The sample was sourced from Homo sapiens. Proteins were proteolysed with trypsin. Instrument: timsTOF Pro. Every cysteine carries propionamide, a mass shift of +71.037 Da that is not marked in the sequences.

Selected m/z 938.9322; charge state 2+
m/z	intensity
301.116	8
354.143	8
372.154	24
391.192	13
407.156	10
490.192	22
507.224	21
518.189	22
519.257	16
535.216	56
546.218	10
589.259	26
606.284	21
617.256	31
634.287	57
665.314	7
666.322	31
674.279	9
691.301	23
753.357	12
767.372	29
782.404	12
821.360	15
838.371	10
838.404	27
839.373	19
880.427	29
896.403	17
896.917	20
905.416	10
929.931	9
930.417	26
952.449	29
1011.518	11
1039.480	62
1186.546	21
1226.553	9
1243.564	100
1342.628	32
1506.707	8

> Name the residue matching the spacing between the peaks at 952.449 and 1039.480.
The peaks are 87.031 apart, matching serine (S) with residue mass 87.032.

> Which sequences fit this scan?
AGNEYVGFSNATFQSER (confidence 0.99)

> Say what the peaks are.
m/z 391.192: y3 +SER
m/z 519.257: y4 +Q
m/z 666.322: y5 +F
m/z 767.372: y6 +T
m/z 838.404: y7 +A
m/z 952.449: y8 +N
m/z 1039.480: y9 +S
m/z 1186.546: y10 +F
m/z 1243.564: y11 +G
m/z 1342.628: y12 +V
m/z 753.357: y13^2 +Y
m/z 372.154: b4
m/z 535.216: b5 +Y
m/z 634.287: b6 +V
m/z 691.301: b7 +G
m/z 838.371: b8 +F
m/z 1226.553: y11-NH3
m/z 354.143: b4-H2O
m/z 518.189: b5-NH3
m/z 617.256: b6-NH3
m/z 674.279: b7-NH3
m/z 821.360: b8-NH3
m/z 507.224: a5
m/z 606.284: a6
m/z 929.931: prec-H2O^2
m/z 930.417: prec-NH3^2
m/z 301.116: GNE internal
m/z 407.156: NEY internal

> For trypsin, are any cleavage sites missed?
Missed cleavages: none.